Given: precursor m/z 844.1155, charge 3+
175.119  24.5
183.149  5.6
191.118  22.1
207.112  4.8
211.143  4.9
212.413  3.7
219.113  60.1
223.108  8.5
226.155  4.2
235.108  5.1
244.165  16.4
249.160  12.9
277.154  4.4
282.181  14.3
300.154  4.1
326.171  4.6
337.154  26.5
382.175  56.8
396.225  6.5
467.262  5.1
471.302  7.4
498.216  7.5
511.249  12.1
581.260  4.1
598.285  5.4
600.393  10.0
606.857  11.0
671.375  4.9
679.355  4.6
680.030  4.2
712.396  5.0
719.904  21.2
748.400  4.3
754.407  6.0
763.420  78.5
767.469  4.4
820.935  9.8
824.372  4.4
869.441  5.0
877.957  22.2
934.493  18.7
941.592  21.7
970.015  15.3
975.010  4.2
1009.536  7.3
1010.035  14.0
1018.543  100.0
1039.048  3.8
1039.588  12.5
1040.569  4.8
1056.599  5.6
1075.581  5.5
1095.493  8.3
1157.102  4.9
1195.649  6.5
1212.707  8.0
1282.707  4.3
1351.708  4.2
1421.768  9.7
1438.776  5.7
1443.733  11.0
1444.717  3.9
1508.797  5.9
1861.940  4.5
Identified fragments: none
Best hit: no peptide assigned
Observed mass: 2529.325 Da

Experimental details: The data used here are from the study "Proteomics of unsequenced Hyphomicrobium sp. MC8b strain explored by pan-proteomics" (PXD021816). The material is from Hyphomicrobium sp. MC8b. Conditions of this sample: strain: MC8b; material: cells; medium: mineral minimal medium; time: exponential phase; genome: PRJEB40967. The protein sample was treated with trypsin for digestion. What were the spectra measured on? Q Exactive HF.